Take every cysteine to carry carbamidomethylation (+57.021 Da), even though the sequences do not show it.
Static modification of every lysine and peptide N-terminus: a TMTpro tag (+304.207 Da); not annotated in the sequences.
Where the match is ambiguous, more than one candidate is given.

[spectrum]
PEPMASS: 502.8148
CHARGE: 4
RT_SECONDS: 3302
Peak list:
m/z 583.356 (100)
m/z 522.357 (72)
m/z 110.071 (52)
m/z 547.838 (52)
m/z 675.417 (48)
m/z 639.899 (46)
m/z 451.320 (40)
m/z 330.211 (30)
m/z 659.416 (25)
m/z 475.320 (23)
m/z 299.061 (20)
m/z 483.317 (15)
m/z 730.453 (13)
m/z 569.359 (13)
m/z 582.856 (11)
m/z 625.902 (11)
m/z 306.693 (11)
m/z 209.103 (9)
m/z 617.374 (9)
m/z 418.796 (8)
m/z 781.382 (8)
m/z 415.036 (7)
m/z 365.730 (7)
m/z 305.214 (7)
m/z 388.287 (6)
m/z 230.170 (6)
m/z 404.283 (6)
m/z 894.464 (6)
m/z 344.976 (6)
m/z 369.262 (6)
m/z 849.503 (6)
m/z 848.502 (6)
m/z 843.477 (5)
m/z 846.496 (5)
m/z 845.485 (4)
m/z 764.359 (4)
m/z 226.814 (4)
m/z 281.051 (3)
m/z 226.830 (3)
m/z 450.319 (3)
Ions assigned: [(451.320, "y1"), (522.357, "y2"), (659.416, "y3"), (330.211, "y3 2+"), (730.453, "y4"), (365.730, "y4 2+"), (369.262, "b1 2+"), (418.796, "b2 2+"), (483.317, "b3 2+"), (547.838, "b4 2+"), (583.356, "b5 2+"), (639.899, "b6 2+"), (675.417, "b7 2+"), (209.103, "internal AH"), (110.071, "H immonium"), (305.214, "whole tag")]
Putative IDs:
1. KVEEAIAHAK (99%)
Mods: only the fixed ones
Formula: C72[13C]21H157N17[15N]6O24
Calculated mass: 2007.2298 Da
Error: +0.1 ppm
Share of listed intensity explained: 74%
Backbone bonds with an ion: 9 of 9
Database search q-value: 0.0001
Measured neutral mass: 2007.230 Da
Order not fixed by the main ion series: none

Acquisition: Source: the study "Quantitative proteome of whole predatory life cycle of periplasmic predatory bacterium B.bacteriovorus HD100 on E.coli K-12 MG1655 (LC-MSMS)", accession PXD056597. The origin of the sample is Bdellovibrio bacteriovorus HD100. Proteins were subjected to digestion with trypsin. Acquisition instrument: Orbitrap Fusion Lumos.